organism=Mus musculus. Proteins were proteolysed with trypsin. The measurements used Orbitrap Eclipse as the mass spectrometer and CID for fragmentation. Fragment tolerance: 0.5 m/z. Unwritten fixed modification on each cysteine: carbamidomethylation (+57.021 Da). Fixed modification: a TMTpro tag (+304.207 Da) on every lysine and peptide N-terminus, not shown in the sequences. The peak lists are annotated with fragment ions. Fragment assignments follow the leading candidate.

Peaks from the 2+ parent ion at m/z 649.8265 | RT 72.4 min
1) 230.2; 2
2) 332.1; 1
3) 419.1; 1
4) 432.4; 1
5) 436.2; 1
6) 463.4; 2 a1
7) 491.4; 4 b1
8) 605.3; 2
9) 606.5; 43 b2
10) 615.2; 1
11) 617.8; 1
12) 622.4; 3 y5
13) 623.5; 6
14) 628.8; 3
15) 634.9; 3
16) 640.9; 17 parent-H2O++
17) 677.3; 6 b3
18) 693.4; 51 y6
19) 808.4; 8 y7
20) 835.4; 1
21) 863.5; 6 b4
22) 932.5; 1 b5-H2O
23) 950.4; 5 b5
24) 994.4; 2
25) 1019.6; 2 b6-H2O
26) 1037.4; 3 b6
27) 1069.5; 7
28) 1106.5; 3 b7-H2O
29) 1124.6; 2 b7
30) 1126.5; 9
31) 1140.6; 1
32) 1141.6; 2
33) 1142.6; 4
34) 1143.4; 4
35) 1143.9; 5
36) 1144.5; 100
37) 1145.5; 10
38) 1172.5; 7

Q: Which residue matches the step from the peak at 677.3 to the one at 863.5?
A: Subtraction gives 186.2, which matches the residue mass of tryptophan (W) (186.1).

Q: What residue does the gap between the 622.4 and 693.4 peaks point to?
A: With a residue mass of 71.0, alanine (A) matches the gap of 71.0.

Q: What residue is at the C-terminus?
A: Arginine, R.

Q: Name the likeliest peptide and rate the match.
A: WDAWSSSR
Match confidence: high
Not ruled out: none

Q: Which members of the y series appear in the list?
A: y5, y6 and y7.

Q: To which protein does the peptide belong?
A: Beta-crystallin B3 (Crybb3, Q9JJU9), residues 89 to 96.

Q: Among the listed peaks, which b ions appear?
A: b1, b2, b3, b4, b5, b6 and b7.